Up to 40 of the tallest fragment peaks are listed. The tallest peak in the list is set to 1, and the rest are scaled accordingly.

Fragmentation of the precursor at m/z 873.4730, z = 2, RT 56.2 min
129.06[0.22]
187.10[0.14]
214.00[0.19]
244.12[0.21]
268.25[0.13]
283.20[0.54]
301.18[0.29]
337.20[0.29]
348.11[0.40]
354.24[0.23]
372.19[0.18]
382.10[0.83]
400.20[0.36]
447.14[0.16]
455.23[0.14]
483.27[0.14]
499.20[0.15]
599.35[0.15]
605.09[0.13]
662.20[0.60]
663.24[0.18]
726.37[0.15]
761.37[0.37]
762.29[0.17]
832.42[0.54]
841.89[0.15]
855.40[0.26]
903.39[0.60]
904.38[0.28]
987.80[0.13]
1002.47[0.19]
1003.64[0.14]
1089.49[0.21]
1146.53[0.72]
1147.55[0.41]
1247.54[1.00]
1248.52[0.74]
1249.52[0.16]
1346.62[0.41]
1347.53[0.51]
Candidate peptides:
1. GGVSVVTGSVAAVGSAVSNK | near certain
Modified residues: none | Formula: C73H128N22O27 | Monoisotopic mass: 1744.9319 Da | Precursor mass error: -0.3 ppm | Share of listed intensity explained: 77% | Bonds covered: 14 of 19 | Neutral mass: 1744.931 Da | Residues whose order the peaks leave open: G1-V3, S15-A16, S18-K20
Ion assignments: 129.06 y1-H2O | 214.00 b3 | 244.12 y2-NH3 | 301.18 b4 | 348.11 y3 | 372.19 a5 | 382.10 b5-H2O | 400.20 b5 | 447.14 y4 | 499.20 b6 | 605.09 y6 | 662.20 y7 | 663.24 y7 isotope | 726.37 b9-H2O | 761.37 y8 | 762.29 y8 isotope | 832.42 y9 | 903.39 y10 | 904.38 y10 isotope | 1002.47 y11 | 1003.64 y11 isotope | 1089.49 y12 | 1146.53 y13 | 1147.55 y13 isotope | 1247.54 y14 | 1248.52 y14 isotope | 1346.62 y15

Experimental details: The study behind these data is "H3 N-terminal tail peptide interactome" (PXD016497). Species of origin: Xenopus laevis. Proteolysis was carried out with trypsin. Tandem mass spectra were obtained on Orbitrap Fusion by means of HCD fragmentation. MS2 resolution: low (0.5 m/z tolerance).